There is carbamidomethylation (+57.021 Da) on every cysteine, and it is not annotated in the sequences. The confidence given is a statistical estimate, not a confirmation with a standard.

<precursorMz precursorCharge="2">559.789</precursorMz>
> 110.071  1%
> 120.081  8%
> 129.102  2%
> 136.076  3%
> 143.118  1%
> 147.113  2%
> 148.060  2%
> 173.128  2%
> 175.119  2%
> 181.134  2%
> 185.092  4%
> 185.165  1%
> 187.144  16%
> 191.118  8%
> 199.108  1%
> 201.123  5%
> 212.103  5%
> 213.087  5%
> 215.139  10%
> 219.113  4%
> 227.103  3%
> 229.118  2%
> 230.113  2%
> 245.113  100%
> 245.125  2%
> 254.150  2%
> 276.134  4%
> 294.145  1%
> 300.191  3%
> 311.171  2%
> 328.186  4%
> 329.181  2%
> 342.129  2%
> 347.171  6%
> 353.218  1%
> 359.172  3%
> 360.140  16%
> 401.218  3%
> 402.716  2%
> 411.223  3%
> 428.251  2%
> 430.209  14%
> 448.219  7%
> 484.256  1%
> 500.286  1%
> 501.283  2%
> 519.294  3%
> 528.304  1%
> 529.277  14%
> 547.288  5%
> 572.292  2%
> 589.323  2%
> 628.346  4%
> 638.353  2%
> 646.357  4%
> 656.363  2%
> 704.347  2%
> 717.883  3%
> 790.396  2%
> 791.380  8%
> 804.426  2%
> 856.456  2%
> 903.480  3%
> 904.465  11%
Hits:
1) AFQTVVLDPE (prob. 99%)
Modified residues: none | Formula: C51H79N11O17 | Intensity explained: 71% | Source protein: Cartilage oligomeric matrix protein (COMP, P49747) | Specificity: one end was not made by the enzyme | Residues whose order the peaks leave open: A1-F2
Matched peaks: {"120.08": "immonium F", "148.06": "y1+", "173.13": "internal-TV-CO", "185.09": "internal-DP-CO", "191.12": "a2+", "201.12": "internal-TV", "212.10": "internal-QT-H2O", "213.09": "internal-DP", "219.11": "b2+", "227.10": "y2-H2O+", "229.12": "internal-LD", "230.11": "internal-QT", "245.11": "y2+", "276.13": "internal-FQ", "300.19": "internal-TVV", "311.17": "internal-QTV-H2O", "328.19": "internal-VLD", "329.18": "internal-QTV", "342.13": "y3-H2O+", "347.17": "b3+", "360.14": "y3+", "428.25": "internal-QTVV", "430.21": "b4-H2O+", "448.22": "b4+", "519.29": "a5+", "529.28": "b5-H2O+", "547.29": "b5+", "572.29": "y5+", "628.35": "b6-H2O+", "646.36": "b6+", "856.46": "b8-H2O+"}

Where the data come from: The sample was sourced from Homo sapiens. Digestion of the proteins employed trypsin. The peptide ions were fragmented by HCD; the mass spectrometer was Orbitrap Fusion Lumos.